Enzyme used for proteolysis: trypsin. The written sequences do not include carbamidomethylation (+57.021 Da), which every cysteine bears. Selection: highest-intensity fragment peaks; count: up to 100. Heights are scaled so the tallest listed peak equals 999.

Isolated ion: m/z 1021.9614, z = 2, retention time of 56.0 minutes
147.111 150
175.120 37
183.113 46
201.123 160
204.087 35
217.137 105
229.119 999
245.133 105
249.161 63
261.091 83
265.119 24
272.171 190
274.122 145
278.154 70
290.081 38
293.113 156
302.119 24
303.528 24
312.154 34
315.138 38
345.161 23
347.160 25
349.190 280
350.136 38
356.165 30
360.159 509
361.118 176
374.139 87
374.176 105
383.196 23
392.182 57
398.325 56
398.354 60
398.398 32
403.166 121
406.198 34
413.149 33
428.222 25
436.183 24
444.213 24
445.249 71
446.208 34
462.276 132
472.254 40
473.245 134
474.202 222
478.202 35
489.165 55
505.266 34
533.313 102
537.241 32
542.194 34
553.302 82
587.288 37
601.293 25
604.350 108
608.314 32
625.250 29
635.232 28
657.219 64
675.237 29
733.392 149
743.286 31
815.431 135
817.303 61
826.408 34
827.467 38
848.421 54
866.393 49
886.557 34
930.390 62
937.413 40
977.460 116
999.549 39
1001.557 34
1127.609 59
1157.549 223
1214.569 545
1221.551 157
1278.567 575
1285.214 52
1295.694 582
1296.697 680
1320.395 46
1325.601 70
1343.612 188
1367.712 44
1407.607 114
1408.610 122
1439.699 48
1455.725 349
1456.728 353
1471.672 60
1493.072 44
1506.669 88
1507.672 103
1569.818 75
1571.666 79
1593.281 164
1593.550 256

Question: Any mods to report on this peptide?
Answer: Yes. Modification list: oxidation on M9.

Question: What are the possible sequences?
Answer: {"VEMLYEGPM(+15.99)EDEAAIAMK": "99%"}

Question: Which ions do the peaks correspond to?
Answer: 147.11: y(1); 278.15: y(2); 349.19: y(3); 462.28: y(4); 533.31: y(5); 604.35: y(6); 733.39: y(7); 848.42: y(8); 977.46: y(9); 1221.55: y(11); 1278.57: y(12); 1407.61: y(13); 229.12: b(2); 360.16: b(3); 473.25: b(4); 445.25: y(4)-NH3; 1157.55: y(11)-CH4SO; 1214.57: y(12)-CH4SO; 1343.61: y(13)-CH4SO; 201.12: a(2); 302.12: internal-GPM(+15.99); 350.14: internal-YEG; 356.17: internal-EML-H2O; 374.14: internal-PM(+15.99)E; 374.18: internal-EML; 406.20: internal-LYE; 489.17: internal-PM(+15.99)ED; 537.24: internal-EMLY; 1408.61: y(13) isotope